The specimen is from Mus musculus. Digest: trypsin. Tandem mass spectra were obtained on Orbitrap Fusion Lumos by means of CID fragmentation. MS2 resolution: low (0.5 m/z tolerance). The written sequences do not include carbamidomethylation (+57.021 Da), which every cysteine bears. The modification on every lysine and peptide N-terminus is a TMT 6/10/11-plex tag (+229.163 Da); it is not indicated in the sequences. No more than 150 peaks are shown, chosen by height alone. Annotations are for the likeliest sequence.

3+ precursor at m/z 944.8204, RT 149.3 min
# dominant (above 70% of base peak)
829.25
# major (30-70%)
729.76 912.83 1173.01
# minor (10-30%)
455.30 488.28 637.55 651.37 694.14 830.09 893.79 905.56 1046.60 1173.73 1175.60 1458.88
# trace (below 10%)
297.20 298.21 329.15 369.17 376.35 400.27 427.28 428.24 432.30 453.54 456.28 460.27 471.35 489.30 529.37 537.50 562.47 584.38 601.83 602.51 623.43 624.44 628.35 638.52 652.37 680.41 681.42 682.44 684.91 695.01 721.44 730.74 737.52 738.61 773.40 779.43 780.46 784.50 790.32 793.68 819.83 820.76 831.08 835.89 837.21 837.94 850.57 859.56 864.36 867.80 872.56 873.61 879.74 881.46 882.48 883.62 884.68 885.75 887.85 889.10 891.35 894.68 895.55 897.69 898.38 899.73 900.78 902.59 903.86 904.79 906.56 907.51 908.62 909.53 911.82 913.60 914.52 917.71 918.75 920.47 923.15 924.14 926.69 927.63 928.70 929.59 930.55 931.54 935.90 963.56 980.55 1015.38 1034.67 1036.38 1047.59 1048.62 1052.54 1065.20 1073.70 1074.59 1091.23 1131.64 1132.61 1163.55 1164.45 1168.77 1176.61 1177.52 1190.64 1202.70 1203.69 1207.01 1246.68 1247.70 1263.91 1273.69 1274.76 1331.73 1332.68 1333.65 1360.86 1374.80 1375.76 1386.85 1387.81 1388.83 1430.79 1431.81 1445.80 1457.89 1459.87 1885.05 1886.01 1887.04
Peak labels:
488.28: y4+
651.37: y5+
779.43: y6+
850.57: y7+
1046.60: y9+
1175.60: y10+
1246.68: y11+
1374.80: y12+
1445.80: y13+
455.30: b3+
623.43: b5+
680.41: b6+
737.52: b7+
905.56: b9+
1073.70: b11+
1202.70: b12+
1273.69: b13+
637.55: b13++
1386.85: b14+
694.14: b14++
1457.89: b15+
729.76: b15++
793.68: b16++
829.25: b17++
893.79: b18++
1885.05: b19+
1091.23: b22++
1173.01: b23++
929.59: y8-H2O+
456.28: b3+ M+1
489.30: y4+ M+1
624.44: b5+ M+1
652.37: y5+ M+1
738.61: b7+ M+1
780.46: y6+ M+1
906.56: b9+ M+1
1047.59: y9+ M+1
1074.59: b11+ M+1
1176.61: y10+ M+1
1203.69: b12+ M+1
1247.70: y11+ M+1
1274.76: b13+ M+1
1375.76: y12+ M+1
1387.81: b14+ M+1
1886.01: b19+ M+1
Suggested sequence: GPAPAGGPAPAEALAQAEVPAQYPSER via the M+1 peak [85%]
Modifications: only the fixed ones
Formula: C122[13C]4H196N33[15N]O40
Matched intensity: 61%
Cleavages seen: 18 of 26
Taxon: Mus musculus
Observed mass: 2831.439 Da (M+1 peak)
Residues whose order the peaks leave open: G1-A3, P4-A5, P8-A9, P10-A11, P24-R27